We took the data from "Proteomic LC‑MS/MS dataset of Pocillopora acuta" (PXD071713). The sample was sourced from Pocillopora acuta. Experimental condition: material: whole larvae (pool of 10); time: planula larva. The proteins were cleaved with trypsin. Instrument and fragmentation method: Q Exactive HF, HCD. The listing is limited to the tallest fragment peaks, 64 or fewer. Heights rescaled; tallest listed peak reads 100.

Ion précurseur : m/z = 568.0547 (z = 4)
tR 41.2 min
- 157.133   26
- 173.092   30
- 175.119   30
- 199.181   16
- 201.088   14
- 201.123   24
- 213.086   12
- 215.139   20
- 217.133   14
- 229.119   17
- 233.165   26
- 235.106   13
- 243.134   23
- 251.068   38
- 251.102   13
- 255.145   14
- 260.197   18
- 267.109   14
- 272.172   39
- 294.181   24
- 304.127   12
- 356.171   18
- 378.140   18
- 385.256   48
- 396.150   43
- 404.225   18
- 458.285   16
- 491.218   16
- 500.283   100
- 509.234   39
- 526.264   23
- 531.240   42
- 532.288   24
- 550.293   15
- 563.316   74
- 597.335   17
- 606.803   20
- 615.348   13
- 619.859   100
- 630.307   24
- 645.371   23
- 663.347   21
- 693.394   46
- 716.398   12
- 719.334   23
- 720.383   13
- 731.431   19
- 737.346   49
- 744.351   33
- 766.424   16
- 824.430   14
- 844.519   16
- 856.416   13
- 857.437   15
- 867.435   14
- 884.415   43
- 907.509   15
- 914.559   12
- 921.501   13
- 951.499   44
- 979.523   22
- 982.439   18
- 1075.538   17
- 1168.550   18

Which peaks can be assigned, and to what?
y11^2 at 619.859 | y10^2 at 563.316 | b6 at 737.346 | y12^2 at 693.394 | b3 at 396.150 | b7 at 884.415 | b4 at 509.234 | b6-H2O at 719.334 | y6 at 731.431 | y2 at 260.197 | b3-H2O at 378.140 | y7 at 844.519 | b2 at 267.109 | a7 at 856.416

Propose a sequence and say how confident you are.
{"EHEIIDFFLGSHLKDEVLK": "99%"}

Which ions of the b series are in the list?
b2, b3, b4, b6 and b7.

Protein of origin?
Small ribosomal subunit protein uS5 (pdam_00021718, A0A3M6TJ54, Pocillopora damicornis), residues 75 to 93; number of other genes with the same peptide: 1.

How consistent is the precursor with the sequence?
The calculated m/z equals 568.0520; accordingly, the error equals +4.7 ppm.